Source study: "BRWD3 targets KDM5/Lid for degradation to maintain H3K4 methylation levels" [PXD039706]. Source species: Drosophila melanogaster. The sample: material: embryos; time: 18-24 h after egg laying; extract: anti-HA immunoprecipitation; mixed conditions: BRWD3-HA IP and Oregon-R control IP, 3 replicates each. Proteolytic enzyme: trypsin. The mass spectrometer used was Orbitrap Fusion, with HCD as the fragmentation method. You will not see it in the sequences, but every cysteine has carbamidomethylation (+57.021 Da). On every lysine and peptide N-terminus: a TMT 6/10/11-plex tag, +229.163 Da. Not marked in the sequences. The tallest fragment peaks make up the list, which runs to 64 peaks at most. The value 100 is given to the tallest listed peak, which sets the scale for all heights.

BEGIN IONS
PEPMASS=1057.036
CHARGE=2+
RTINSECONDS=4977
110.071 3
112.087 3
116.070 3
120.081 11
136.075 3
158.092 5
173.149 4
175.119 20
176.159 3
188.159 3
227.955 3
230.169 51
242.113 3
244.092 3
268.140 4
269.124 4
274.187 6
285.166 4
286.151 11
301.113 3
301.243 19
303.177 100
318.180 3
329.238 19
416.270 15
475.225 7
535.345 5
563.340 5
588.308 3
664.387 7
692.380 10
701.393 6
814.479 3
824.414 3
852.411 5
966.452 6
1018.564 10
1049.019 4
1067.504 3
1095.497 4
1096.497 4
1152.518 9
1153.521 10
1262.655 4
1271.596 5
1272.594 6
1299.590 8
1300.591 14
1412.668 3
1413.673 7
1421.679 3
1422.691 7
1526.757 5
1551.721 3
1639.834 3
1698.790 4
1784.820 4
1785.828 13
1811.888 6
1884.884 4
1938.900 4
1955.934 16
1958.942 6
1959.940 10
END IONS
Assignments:
y1 +R 175.12
y2 +Q 303.18
y4 +GD 475.23
y5 +I 588.31
y6 +L 701.39
y7 +I 814.48
y9 +GF 1018.56
y12 +CNE 1421.68
y15 +SFE 1784.82
b1 +V 329.24
b2 +S 416.27
b3 +F 563.34
b4 +E 692.38
b5 +C 852.41
b6 +N 966.45
b7 +E 1095.50
b8 +G 1152.52
b9 +F 1299.59
b10 +I 1412.67
y1-17 158.09
y2-18 285.17
y2-17 286.15
a1 301.24
a3 535.35
a4 664.39
a5 824.41
a7 1067.50
a9 1271.60
internal-NE 244.09
internal-NEG 301.11
internal-GFI 318.18
imm R-17 112.09
imm F 120.08
intact tag 230.17
b7 M+1 1096.50
b8 M+1 1153.52
a9 M+1 1272.59
ID: VSFECNEGFILIGDQR - 0.99
Chemical formula: C90[13C]4H146N23[15N]O29S; Monoisotopic mass: 2112.0513 Da; Backbone bonds with an ion: 14 of 15; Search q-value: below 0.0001; Protein's organism: Drosophila melanogaster; Measured neutral mass: 2112.057 Da; Order taken from the database: G13-D14